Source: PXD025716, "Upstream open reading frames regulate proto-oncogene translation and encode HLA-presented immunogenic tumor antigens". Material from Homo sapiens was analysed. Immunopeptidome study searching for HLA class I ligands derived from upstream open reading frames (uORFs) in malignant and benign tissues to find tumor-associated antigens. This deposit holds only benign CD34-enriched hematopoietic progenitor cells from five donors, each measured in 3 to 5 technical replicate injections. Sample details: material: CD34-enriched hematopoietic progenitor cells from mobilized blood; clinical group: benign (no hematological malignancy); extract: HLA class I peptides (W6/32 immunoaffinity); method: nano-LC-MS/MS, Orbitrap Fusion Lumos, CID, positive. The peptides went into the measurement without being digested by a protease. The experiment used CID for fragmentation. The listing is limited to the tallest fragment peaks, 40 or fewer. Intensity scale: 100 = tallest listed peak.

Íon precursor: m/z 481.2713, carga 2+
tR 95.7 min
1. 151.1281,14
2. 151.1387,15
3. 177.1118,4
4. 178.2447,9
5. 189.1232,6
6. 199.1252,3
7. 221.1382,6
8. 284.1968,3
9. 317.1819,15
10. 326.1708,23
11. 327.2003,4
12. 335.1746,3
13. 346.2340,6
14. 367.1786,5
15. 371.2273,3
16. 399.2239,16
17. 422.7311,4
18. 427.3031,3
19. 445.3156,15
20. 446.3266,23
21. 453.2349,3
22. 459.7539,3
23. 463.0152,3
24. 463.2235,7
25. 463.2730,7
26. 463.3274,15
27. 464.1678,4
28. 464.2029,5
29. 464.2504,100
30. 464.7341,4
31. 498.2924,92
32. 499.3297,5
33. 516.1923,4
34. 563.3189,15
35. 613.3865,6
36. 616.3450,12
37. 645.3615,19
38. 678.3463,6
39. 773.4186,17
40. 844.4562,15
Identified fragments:
189.1232,y2
284.1968,b3
317.1819,y3
371.2273,a4
399.2239,b4
464.2504,y4
498.2924,b5
563.3189,y5
645.3615,b6
678.3463,y6
773.4186,b7
844.4562,b8
Putative peptide: GLLDVFQAV
ID confidence: high
Share of listed intensity explained: 59%; Bonds covered: 6 of 8; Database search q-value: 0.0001; Organism: Homo sapiens; Precursor neutral mass: 960.528 Da; Stretches of unproven order: G1-L3